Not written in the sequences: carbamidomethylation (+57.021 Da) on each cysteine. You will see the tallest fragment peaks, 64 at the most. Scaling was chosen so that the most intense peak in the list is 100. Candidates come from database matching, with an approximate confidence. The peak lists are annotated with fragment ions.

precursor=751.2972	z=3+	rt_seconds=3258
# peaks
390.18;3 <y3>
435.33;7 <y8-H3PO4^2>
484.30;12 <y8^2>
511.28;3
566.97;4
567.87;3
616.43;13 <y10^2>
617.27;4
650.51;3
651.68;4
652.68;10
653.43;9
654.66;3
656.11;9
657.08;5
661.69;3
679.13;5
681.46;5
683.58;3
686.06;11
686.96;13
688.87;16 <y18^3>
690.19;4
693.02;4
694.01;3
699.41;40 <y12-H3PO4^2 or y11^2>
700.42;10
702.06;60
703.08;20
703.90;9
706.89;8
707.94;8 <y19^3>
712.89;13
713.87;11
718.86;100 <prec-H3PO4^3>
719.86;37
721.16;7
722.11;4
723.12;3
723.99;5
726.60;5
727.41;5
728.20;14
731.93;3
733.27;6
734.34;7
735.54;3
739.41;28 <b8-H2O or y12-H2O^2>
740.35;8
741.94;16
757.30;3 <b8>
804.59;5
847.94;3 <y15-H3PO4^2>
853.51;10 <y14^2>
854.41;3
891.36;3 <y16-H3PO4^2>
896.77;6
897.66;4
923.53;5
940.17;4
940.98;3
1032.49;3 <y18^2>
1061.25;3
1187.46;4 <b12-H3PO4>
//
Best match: MGPSSSPIPS(ph)PS(ph)PS(ph)PTDSKR
Estimated confidence: 85%
Not ruled out: none of these [15%]
Mods: phosphorylation on S10, phosphorylation on S12 and phosphorylation on S14
Calculated monoisotopic mass: 2250.8670 Da
Intensity explained: 39%
Cleavages seen: 7 of 19
Source protein: Protein kinase C gamma type (Prkcg, P63318)
Location: 317-336
Organism: Mus musculus
Observed mass: 2250.870 Da

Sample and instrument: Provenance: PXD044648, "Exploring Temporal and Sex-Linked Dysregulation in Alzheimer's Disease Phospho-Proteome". Organism: Mus musculus. The sample: material: hippocampus; time: 9 months of age; extract: TiO2-enriched phosphopeptides. Cleavage enzyme: trypsin. Fragmentation by CID; spectra measured on LTQ Orbitrap Elite. Expect fragment mass errors of up to 0.5 m/z.